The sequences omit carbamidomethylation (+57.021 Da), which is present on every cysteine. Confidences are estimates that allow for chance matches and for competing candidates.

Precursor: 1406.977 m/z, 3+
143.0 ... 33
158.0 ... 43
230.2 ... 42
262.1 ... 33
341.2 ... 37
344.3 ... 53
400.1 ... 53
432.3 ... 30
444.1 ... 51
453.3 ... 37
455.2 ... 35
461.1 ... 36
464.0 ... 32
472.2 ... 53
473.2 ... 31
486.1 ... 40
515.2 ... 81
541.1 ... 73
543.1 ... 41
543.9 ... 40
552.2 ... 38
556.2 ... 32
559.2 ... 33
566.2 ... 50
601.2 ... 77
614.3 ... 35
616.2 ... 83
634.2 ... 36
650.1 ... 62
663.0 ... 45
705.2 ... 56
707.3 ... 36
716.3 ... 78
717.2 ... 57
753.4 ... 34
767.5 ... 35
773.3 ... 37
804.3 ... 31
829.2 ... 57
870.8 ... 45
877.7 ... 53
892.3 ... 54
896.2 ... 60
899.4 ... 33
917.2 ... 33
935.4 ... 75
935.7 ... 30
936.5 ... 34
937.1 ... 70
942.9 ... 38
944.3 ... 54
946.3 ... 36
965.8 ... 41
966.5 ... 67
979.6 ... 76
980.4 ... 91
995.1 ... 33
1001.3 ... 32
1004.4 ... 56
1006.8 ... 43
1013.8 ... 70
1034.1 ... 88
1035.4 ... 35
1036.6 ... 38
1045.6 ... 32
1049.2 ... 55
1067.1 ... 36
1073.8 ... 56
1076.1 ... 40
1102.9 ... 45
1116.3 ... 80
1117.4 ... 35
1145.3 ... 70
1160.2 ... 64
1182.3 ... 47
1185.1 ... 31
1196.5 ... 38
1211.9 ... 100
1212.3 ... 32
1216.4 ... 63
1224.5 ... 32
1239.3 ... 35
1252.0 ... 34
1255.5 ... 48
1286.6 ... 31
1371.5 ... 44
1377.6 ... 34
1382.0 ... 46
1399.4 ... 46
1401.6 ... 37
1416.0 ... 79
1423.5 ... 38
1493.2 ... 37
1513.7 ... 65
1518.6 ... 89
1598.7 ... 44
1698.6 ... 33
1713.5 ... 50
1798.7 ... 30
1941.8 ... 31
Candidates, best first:
#1 LDSREDLN[Deamidated]GDGIINEGEQDIDGDGVVDVDEVATFTAPDGR [very likely, 95%]
Elemental formula: C174H272N48O74
Calculated monoisotopic mass: 4217.8996 Da
Intensity explained: 18%
Cleavages seen: 15 of 39
Observed mass: 4217.909 Da
Peak annotations: 432.3 = y8++, 444.1 = y4+, 472.2 = b4+, 515.2 = y5+, 601.2 = b5+, 616.2 = y6+, 716.3 = b6+, 829.2 = b7+, 935.4 = y9+, 944.3 = b8+, 1001.3 = b9+, 1036.6 = b19++, 1196.5 = y23++, 1377.6 = y13+, 1513.7 = b14+

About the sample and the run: Source organism: Trichodesmium erythraeum IMS101. Sample conditions: strain: IMS101. Protein cleavage by trypsin. Measurements were performed with Orbitrap Fusion as the instrument. Fragment masses are of low resolution, good to about 0.5 m/z.